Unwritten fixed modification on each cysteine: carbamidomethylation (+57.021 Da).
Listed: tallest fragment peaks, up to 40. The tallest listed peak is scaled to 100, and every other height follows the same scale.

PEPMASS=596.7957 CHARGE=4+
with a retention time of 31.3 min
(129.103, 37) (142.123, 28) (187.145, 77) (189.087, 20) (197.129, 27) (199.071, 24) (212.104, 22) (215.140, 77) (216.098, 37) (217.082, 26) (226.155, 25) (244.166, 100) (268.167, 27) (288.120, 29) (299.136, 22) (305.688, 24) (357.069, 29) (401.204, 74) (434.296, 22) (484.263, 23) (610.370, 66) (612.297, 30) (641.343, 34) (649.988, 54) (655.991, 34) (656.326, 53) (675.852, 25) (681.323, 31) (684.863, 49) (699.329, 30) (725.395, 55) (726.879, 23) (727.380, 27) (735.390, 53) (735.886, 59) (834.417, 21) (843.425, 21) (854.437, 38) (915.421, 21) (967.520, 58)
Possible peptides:
* LTADPGGSSETSSQVLEN(+0.98)HTKPK (0.99)
Calculated monoisotopic mass: 2383.1503 Da
Share of listed intensity explained: 86%
Observed mass: 2383.154 Da
Peak identities:
(129.103, 37)(y1-H2O) (142.123, 28)(none) (187.145, 77)(a2) (189.087, 20)(int(TS)) (197.129, 27)(b2-H2O) (199.071, 24)(int(SE-H2O)) (212.104, 22)(int(PGG)) (215.140, 77)(b2) (216.098, 37)(int(SQ)) (217.082, 26)(int(SE)) (226.155, 25)(y2-H2O) (244.166, 100)(y2) (268.167, 27)(b3-H2O) (288.120, 29)(int(TAD)) (299.136, 22)(int(PGGS)) (305.688, 24)(y5++) (357.069, 29)(none) (401.204, 74)(b4) (434.296, 22)(none) (484.263, 23)(y8++) (610.370, 66)(y5) (612.297, 30)(b7) (641.343, 34)(y11++) (649.988, 54)(none) (655.991, 34)(none) (656.326, 53)(none) (675.852, 25)(y12-H2O++) (681.323, 31)(b8-H2O) (684.863, 49)(y12++) (699.329, 30)(b8) (725.395, 55)(y6) (726.879, 23)(y13-NH3++) (727.380, 27)(y13-NH3++ isotope) (735.390, 53)(y13++) (735.886, 59)(y13++ isotope) (834.417, 21)(y15-H2O++) (843.425, 21)(y15++) (854.437, 38)(y7) (915.421, 21)(b10) (967.520, 58)(y8)

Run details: The sample was taken from Homo sapiens. Enzyme used for proteolysis: trypsin. Note that fragmentation was by HCD.